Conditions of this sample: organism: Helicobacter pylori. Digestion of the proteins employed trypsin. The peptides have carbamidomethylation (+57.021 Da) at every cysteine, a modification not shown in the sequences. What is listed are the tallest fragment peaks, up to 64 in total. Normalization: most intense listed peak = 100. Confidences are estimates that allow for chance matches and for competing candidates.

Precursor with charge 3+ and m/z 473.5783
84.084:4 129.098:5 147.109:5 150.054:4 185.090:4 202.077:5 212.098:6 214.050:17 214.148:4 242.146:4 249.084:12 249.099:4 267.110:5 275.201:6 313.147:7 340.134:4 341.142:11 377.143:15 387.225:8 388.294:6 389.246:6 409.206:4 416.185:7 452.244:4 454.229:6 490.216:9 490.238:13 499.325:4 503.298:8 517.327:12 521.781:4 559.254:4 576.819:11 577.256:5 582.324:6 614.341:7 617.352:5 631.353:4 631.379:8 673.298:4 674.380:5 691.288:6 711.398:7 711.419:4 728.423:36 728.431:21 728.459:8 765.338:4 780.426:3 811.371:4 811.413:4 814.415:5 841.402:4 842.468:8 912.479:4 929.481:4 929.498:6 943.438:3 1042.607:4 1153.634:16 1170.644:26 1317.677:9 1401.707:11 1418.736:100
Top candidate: TM[+15.9949]QLSNPNEIKK
Match probability: 99%
Chemical formula: C59H103N17O21S
Monoisotopic mass: 1417.7235 Da
Error: -7.4 ppm
Taxon: Helicobacter pylori
Neutral mass: 1417.713 Da
Assignments: 388.294 y3, 517.327 y4, 631.379 y5, 728.431 y6, 842.468 y7, 929.498 y8, 1042.607 y9, 1170.644 y10, 1317.677 y11, 377.143 b3, 490.238 b4, 577.256 b5, 499.325 y4-H2O, 614.341 y5-NH3, 711.398 y6-NH3, 912.479 y8-NH3, 1153.634 y10-NH3, 576.819 y10-H2O++, 185.090 b2-CH4SO, 313.147 b3-CH4SO, 559.254 b5-H2O, 673.298 b6-H2O, 452.244 parent-CH4SO+++, 341.142 int PNE, 454.229 int PNEI, 582.324 int PNEIK